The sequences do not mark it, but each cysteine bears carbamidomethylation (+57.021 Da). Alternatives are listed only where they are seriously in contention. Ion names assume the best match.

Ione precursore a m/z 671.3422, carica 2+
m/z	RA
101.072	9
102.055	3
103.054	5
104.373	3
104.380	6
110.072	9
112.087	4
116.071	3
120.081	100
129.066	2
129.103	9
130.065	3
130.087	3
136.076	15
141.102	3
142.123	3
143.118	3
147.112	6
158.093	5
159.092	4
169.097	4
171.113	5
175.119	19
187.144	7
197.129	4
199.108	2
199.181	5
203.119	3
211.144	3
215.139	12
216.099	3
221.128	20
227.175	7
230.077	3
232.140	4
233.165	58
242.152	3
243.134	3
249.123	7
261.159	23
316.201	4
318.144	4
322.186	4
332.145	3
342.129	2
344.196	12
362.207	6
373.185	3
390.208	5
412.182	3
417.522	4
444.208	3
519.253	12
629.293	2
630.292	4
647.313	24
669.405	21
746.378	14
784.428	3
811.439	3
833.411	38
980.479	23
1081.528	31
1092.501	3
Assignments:
m/z 175.119: y1+ +R
m/z 390.208: y3+ +QS
m/z 519.253: y4+ +E
m/z 647.313: y5+ +Q
m/z 746.378: y6+ +V
m/z 833.411: y7+ +S
m/z 980.479: y8+ +F
m/z 1081.528: y9+ +T
m/z 261.159: b2+ +FL
m/z 362.207: b3+ +T
m/z 158.093: y1-NH3+
m/z 373.185: y3-NH3+
m/z 344.196: b3-H2O+
m/z 233.165: a2+
m/z 187.144: LT-CO internal
m/z 197.129: LT-H2O internal
m/z 215.139: LT internal
m/z 216.099: QS internal
m/z 221.128: TF-CO internal
m/z 249.123: TF internal
m/z 444.208: SVQE internal
m/z 101.072: Imm-Q
m/z 102.055: Imm-E
m/z 112.087: Imm-R-NH3
m/z 120.081: Imm-F
Sequences that fit:
1) FLTFSVQEQSR 0.99
Molecular formula: C60H92N16O19
Mass error: -1.9 ppm
Explained intensity: 71%
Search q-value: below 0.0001
Source protein: Hydrolase (BB1518, A0A0H3LPR7)
Residues the ladder does not order: F1-L2, Q9-S10

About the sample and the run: This sample is of Bordetella bronchiseptica origin. Sample details: material: cells; medium: Stainer-Scholte medium. Protein digestion was performed with trypsin. Run on Q Exactive.